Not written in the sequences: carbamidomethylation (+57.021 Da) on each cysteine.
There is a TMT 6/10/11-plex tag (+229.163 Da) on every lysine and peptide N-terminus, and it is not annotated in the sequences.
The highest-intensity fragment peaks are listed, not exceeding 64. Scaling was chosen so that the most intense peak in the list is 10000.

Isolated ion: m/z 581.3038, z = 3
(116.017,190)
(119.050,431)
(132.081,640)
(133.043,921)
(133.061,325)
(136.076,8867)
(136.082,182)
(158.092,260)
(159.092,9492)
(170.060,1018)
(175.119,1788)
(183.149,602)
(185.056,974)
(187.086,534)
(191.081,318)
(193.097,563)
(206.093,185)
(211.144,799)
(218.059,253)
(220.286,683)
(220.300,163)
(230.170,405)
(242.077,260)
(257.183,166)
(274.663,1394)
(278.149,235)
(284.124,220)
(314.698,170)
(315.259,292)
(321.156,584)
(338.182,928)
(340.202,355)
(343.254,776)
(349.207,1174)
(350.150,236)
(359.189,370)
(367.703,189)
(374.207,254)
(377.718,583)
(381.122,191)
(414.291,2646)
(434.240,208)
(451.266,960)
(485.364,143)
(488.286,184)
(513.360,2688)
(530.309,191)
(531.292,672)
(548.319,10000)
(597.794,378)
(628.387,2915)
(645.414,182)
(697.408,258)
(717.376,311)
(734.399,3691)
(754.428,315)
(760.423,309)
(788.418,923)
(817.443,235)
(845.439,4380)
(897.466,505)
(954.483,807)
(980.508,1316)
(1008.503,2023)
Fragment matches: 548.319 [y4], 159.092 [imm(W)], 136.076 [imm(Y)], 845.439 [b6], 734.399 [y5], 628.387 [b4], 513.360 [b3], 414.291 [b2], 1008.503 [b7], 175.119 [y1], 274.663 [y4(2+)], 980.508 [a7], 451.266 [y3], 338.182 [y2], 788.418 [b5], 133.043 [imm(C(cam))], 954.483 [y7], 211.144 [internal-PL], 343.254 [b1], 531.292 [y4-NH3], 183.149 [internal-PL-CO], 321.156 [y2-NH3], 897.466 [y6], 230.170 [intact tag], 359.189 [y5-NH3(2+)], 717.376 [y5-NH3], 760.423 [a5], 315.259 [a1], 158.092 [y1-NH3], 374.207 [internal-PLY], 218.059 [internal-CG], 350.150 [internal-YW], 817.443 [a6], 434.240 [y3-NH3], 530.309 [y4-H2O], 381.122 [internal-CGY], 367.703 [y5(2+)], 485.364 [a3]
Match: LAVDCGYWPLYR [very high]
Formula: C79[13C]4H121N18[15N]O20S; Calculated mass: 1740.8861 Da; Explained intensity: 86%; Bond coverage: 11 of 11; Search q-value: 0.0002; Protein: Pyruvate:ferredoxin oxidoreductase (nifJ, A0ABX6NC80); Taxon: Oceanidesulfovibrio marinus; Observed mass: 1740.890 Da; Residues whose order the peaks leave open: none

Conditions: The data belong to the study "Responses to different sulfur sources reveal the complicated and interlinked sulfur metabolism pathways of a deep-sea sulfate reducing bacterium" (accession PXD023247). The origin of the sample is Oceanidesulfovibrio marinus. Experimental condition: run type: fraction series; strain: CS1; material: cells. Proteolysis was carried out with trypsin. Instrument = Q Exactive Plus; fragmentation = HCD.